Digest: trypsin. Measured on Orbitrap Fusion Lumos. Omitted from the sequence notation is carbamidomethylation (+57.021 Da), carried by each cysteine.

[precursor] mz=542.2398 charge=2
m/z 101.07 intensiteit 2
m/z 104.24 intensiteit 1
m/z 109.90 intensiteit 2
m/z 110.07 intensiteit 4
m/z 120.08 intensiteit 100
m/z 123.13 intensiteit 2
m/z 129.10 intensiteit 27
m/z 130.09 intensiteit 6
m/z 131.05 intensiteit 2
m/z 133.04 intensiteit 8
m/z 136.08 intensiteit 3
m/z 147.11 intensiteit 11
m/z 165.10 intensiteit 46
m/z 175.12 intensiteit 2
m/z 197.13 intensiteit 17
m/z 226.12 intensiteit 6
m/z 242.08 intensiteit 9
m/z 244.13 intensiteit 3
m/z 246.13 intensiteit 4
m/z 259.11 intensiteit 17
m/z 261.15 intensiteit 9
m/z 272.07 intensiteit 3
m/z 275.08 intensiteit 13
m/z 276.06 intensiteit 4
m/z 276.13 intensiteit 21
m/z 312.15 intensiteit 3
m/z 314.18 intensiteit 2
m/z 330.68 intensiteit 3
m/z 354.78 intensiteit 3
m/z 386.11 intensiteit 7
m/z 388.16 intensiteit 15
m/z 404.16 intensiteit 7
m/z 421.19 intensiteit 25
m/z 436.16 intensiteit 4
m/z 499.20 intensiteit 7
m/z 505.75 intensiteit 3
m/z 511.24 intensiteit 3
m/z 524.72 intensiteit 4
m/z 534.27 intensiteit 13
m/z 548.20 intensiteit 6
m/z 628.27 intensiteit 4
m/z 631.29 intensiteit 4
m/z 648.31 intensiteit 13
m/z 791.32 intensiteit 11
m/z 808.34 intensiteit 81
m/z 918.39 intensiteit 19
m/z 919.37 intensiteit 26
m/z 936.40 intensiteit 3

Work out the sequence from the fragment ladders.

The precursor, m/z 542.2398 with charge state 2+, has neutral mass 1082.465 Da.

Series: y; read from: C-terminus; start: water plus a proton (19.018):
y1 147.11: +128.09 = K
y2 261.15: +114.04 = N
y3 421.19: +160.04 = C(+57.02)
y4 534.27: +113.08 = L/I
y5 648.31: +114.04 = N
y6 808.34: +160.03 = C(+57.02)
y7 936.40: +128.06 = Q
Subtracting the last y ion from MH+: 147.07 = F

b ions in order from the N-terminus, measured from a proton (1.007):
b2 276.13: +275.12 = perhaps F + Q, or K + M(+15.99) (order unknown)
b3 436.16: +160.03 = C(+57.02)

matched_peptide = FQCNLCNK; calculated_mass = 1082.464 Da. The masses do not tell L from I, so that choice is not read from the ladders.

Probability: 99%
Matched peaks: 101.07 immonium Q; 120.08 immonium F; 129.10 y1-H2O; 130.09 y1-NH3; 133.04 immonium C(cam); 147.11 y1; 244.13 y2-NH3; 259.11 b2-NH3; 261.15 y2; 275.08 int CN; 276.13 b2; 388.16 int CNL; 404.16 y3-NH3; 421.19 y3; 436.16 b3; 534.27 y4; 548.20 int CNLC; 631.29 y5-NH3; 648.31 y5; 791.32 y6-NH3; 808.34 y6; 936.40 y7